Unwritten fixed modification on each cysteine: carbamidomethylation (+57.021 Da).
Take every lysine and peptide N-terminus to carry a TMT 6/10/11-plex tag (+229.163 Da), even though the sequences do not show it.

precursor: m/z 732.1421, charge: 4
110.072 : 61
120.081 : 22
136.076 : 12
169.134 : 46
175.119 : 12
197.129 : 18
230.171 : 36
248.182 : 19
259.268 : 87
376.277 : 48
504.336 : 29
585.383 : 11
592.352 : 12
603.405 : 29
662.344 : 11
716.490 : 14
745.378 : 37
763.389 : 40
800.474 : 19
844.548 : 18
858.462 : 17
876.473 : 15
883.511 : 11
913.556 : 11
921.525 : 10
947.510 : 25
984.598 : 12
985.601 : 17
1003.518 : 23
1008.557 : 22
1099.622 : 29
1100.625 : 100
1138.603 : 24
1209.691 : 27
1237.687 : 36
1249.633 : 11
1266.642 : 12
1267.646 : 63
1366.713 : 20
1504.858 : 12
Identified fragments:
120.081,immonium F
230.171,tag ion
376.277,y(1)
504.336,y(2)
603.405,y(3)
662.344,b(4)
716.490,y(4)
745.378,b(5)-H2O
763.389,b(5)
844.548,y(5)
858.462,b(6)-H2O
876.473,b(6)
883.511,b(7)-CH4SO
947.510,b(7)
Call: M[Oxidation]GEVTIAVFDDTCGNLIQIVQK
Conf.: fairly high
Close rivals: -
Chemical formula: C122[13C]8H215N29[15N]2O40S2; Theoretical neutral mass: 2924.5393 Da; Mass error: -0.0 ppm; Intensity explained: 33%; Cleavages seen: 9 of 21; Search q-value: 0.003; Species: Bacillus subtilis; Observed mass: 2924.539 Da; Residues whose order the peaks leave open: M1-V4, V8-I17

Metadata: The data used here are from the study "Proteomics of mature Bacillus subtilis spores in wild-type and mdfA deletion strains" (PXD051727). Derived from Bacillus subtilis PY79. Spores lysed in 8 M urea, reduced with TCEP, alkylated with chloroacetamide, digested with LysC and trypsin, C18 desalted, TMT10plex labelled, high-pH reversed-phase fractionated into 8 fractions; nano-UPLC C18 with Orbitrap Fusion Lumos HCD data-dependent acquisition. Conditions of this sample: strain: PY79; material: mature spores; extract: high pH reversed-phase peptide fraction; fraction: 5. Digest: trypsin.